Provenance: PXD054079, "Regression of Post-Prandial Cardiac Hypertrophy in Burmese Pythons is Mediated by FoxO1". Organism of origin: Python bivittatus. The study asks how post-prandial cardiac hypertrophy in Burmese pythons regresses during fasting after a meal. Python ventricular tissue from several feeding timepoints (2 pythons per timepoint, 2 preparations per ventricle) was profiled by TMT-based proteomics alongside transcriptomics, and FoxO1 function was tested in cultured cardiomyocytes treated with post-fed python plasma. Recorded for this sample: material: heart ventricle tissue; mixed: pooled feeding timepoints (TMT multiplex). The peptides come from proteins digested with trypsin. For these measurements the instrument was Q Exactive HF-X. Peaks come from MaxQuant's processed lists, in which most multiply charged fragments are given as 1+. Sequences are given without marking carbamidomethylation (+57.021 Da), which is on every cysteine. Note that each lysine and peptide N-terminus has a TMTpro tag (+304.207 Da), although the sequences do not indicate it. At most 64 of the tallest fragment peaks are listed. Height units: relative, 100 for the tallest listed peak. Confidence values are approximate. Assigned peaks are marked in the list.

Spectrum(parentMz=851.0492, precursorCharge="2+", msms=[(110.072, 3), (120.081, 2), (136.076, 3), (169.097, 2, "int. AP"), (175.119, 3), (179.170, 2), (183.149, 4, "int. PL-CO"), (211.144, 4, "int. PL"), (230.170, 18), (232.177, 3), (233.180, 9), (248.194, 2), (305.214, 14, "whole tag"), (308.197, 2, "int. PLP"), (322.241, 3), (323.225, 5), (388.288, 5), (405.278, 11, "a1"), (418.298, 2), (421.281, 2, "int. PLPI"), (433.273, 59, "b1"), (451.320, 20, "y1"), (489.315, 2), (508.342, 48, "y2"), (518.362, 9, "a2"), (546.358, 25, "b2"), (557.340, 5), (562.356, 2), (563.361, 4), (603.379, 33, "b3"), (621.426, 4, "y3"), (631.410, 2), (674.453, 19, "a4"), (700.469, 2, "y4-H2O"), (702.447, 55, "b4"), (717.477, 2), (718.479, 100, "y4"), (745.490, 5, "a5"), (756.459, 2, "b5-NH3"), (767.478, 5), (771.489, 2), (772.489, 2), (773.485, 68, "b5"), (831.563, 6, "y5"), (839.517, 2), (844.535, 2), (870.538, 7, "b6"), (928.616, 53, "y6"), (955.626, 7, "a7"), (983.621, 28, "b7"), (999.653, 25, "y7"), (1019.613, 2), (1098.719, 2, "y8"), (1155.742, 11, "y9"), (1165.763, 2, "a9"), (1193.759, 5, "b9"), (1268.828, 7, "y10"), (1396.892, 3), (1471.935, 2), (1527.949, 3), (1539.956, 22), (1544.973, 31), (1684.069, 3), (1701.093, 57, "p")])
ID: QIGVAPLPIGK (almost certain, 99%)
Modified residues: only the fixed ones
Formula: C67[13C]14H139N15[15N]4O19
Precursor mass error: -0.4 ppm
Taxon: Python bivittatus
Precursor neutral mass: 1700.084 Da
Residues the ladder does not order: none